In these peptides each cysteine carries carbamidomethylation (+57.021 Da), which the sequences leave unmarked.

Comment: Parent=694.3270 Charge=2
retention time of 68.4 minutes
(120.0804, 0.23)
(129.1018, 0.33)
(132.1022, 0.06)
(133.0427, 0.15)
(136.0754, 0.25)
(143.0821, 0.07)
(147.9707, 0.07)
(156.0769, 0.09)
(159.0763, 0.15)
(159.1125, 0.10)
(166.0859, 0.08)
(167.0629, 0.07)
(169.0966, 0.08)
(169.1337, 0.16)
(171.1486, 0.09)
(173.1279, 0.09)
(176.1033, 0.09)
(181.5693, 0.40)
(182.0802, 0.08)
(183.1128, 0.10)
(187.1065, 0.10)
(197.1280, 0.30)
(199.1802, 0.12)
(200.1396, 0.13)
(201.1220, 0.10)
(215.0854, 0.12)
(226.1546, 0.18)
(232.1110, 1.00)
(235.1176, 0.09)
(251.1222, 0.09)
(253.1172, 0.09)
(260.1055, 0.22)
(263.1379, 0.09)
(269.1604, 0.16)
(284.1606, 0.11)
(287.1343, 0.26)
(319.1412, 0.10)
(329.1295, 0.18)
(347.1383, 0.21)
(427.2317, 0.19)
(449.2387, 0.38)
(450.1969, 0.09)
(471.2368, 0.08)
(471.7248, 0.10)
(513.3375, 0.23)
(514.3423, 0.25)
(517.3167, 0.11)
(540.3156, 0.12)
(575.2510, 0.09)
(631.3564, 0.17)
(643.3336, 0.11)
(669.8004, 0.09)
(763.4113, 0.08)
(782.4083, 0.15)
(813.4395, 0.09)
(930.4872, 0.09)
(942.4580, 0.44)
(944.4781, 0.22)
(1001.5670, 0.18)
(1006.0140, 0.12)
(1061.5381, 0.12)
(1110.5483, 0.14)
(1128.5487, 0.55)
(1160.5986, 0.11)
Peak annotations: y(1) = 132.10, y(2) = 269.16, y(4) = 427.23, y(5) = 540.32, y(7) = 782.41, y(8) = 942.46, y(8) 2+ = 471.72, y(10) = 1128.55, b(2) = 260.11, b(3) = 347.14, y(10)-H2O = 1110.55, b(3)-H2O = 329.13, a(1) = 133.04, a(2) = 232.11, a(3) = 319.14
Sequences that fit:
  CVSVCNQIASHL (prob. 99%)
Mods: only the fixed ones
Elemental formula: C56H94N18O19S2
Mass error: +0.8 ppm
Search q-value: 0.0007
From protein: Choline/ethanolaminephosphotransferase 1 (CEPT1, Q9Y6K0)
Species: Homo sapiens
Observed mass: 1386.639 Da
Order not fixed by the main ion series: C1-V2, N6-Q7, A9-S10

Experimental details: This one is from Homo sapiens. The study determines cryo-EM structures of assembled TDP-43 filaments from prefrontal cortex of individuals with type A FTLD-TDP. Mass spectrometry of the sarkosyl-insoluble, pronase-treated filament fraction was used to identify post-translational modifications of assembled TDP-43. The two runs are STAGE-tip fractions of chymotryptic digests; there is no control group. Digest: chymotrypsin. The instrument was Orbitrap Eclipse, and the fragmentation method was HCD.